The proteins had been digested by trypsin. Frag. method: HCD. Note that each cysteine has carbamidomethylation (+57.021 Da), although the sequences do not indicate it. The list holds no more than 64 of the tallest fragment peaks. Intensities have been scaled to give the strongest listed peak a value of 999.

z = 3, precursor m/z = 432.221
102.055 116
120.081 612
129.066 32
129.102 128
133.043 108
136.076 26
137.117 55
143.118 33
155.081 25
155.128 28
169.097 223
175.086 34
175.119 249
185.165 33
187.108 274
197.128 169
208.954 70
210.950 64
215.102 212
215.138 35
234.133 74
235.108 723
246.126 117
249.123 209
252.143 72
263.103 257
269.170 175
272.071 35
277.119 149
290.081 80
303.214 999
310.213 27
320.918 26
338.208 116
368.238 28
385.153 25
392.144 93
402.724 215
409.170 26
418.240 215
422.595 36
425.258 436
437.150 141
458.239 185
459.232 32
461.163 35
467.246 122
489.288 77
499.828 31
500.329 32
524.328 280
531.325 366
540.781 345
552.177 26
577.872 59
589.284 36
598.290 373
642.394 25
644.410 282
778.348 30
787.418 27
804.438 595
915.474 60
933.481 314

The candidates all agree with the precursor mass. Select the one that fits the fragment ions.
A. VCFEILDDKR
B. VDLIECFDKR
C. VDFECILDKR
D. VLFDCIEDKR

C: VDFECILDKR. How many b and y ions does each candidate match? 4 for A, 6 for B, 12 for C and 4 for D.

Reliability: 99%
Peak labels:
- 303.21: y2
- 235.11: internal DF-CO
- 120.08: immonium F
- 804.44: y6
- 598.29: y9²⁺
- 531.33: y4
- 540.78: y8²⁺
- 933.48: y7
- 644.41: y5
- 187.11: a2
- 263.10: internal DF
- 175.12: y1
- 402.72: y6²⁺
- 418.24: y3
- 215.10: b2
- 249.12: internal FE-CO
- 458.24: y7-H2O²⁺
- 277.12: internal FE
- 437.15: internal FEC
- 467.25: y7²⁺
- 102.06: immonium E
- 133.04: immonium C(cam)
- 392.14: internal DFE
- 290.08: internal EC
- 915.47: y7-H2O
- 589.28: y9-H2O²⁺
- 272.07: internal EC-H2O
- 787.42: y6-NH3
- 552.18: internal DFEC